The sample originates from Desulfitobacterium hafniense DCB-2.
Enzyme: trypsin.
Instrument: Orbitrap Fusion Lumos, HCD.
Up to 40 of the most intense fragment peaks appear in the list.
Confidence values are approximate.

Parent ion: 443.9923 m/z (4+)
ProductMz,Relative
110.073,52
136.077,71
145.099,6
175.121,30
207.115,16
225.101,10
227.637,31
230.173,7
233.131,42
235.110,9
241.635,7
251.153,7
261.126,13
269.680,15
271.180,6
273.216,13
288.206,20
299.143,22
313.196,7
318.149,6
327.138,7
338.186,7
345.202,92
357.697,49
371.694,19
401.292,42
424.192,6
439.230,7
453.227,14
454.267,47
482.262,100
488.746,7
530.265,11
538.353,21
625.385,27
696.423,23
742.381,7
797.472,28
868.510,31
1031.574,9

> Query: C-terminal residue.
R (arginine).

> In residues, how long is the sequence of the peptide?
13 residues long.

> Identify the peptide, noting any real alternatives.
(+229.16)-DHPYYATASHLLR
Match confidence: 99%
Runners-up: none close

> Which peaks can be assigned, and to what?
110.073 immonium H; 136.077 immonium Y; 175.121 y1; 207.115 int(YA-CO); 225.101 int(SH); 230.173 whole tag; 233.131 int(PY-CO); 235.110 int(YA); 241.635 b2²⁺; 251.153 int(HL); 261.126 int(PY); 269.680 y4²⁺; 271.180 y2-NH3; 288.206 y2; 299.143 int(YY-CO); 313.196 y5²⁺; 327.138 int(YY); 338.186 int(SHL); 345.202 b1; 371.694 b4²⁺; 401.292 y3; 424.192 int(PYY); 453.227 b5²⁺; 454.267 a2; 482.262 b2; 488.746 b6²⁺; 530.265 b7-H2O²⁺; 538.353 y4; 625.385 y5; 696.423 y6; 742.381 b4; 797.472 y7; 868.510 y8; 1031.574 y9